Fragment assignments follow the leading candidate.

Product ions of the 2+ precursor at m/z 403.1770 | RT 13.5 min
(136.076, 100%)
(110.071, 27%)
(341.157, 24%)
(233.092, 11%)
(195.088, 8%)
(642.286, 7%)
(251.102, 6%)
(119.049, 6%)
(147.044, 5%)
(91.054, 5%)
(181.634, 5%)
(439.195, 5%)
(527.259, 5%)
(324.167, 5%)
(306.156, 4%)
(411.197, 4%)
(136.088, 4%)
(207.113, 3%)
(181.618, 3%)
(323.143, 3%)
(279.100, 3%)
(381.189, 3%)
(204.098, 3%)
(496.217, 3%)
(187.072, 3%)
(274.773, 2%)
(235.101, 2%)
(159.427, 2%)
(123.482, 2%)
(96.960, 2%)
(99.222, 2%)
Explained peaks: 136.076 -> imm(Y), 110.071 -> imm(H), 341.157 -> y3+, 195.088 -> internal-HG, 642.286 -> y6+, 251.102 -> a2+, 439.195 -> internal-DSVH, 527.259 -> y5+, 324.167 -> internal-SVH, 306.156 -> internal-SVH-H2O, 279.100 -> b2+, 381.189 -> internal-SVHG, 204.098 -> y2+, 187.072 -> y2-NH3+
Sequence: YDSVHGQ
Assignment confidence: 90%
PTMs: none
Bond coverage: 4 of 6
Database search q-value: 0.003
Observed mass: 804.339 Da
Termini: one end was not made by the enzyme
Order not shown by the fragments: S3-V4, G6-Q7

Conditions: In terms of species, the sample is from Arabidopsis thaliana. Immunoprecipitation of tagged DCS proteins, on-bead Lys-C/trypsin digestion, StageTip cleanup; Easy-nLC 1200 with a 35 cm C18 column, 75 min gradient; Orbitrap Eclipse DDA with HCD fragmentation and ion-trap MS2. Protein digestion was performed with trypsin. Fragmentation used: HCD.